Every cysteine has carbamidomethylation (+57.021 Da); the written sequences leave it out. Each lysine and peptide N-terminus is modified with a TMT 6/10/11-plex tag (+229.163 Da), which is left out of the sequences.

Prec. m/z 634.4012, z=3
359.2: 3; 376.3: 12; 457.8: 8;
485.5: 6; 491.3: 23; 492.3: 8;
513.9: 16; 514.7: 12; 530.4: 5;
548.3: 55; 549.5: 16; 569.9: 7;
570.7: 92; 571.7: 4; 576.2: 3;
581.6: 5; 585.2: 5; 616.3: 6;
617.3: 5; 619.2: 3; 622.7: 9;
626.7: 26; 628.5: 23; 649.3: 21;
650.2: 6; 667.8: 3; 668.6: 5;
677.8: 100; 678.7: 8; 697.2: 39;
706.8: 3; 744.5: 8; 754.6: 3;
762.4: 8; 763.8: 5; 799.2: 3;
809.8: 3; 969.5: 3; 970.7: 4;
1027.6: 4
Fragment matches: y1 +K (376.3) | y2 +D (491.3) | y3 +G (548.3) | y4 +T (649.3) | y5 +L (762.4) | b7 (969.5) | b7 2+ (485.5) | b8 2+ +G (513.9) | b9 2+ +L (570.7) | b10 2+ +L (626.7) | b11 2+ +T (677.8) | y3-H2O (530.4) | y5-H2O (744.5) | y7-H2O 2+ (457.8) | b12-H2O 2+ (697.2) | prec-H2O 3+ (628.5) | y2 isotope (492.3) | y3 isotope (549.5) | y4 isotope (650.2)
Peptide call: FVLPLVAGLLTGDK, confident, 99%
Monoisotopic mass: 1900.1803 Da; Share of listed intensity explained: 82%; Bond coverage: 7 of 13; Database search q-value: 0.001; Protein's organism: Paratrimastix pyriformis

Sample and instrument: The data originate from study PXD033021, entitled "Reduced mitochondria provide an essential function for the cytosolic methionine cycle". The sample was obtained from Paratrimastix pyriformis. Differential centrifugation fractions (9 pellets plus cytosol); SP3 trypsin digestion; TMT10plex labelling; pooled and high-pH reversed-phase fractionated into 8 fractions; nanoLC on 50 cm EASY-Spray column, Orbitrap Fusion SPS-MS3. Sample conditions: material: cells; tmt channels: differential centrifugation subcellular fractions (LOPIT). Digestion of the proteins employed trypsin. Instrument used: Orbitrap Fusion. Fragmentation used: CID. Fragment masses are of low resolution, good to about 0.5 m/z.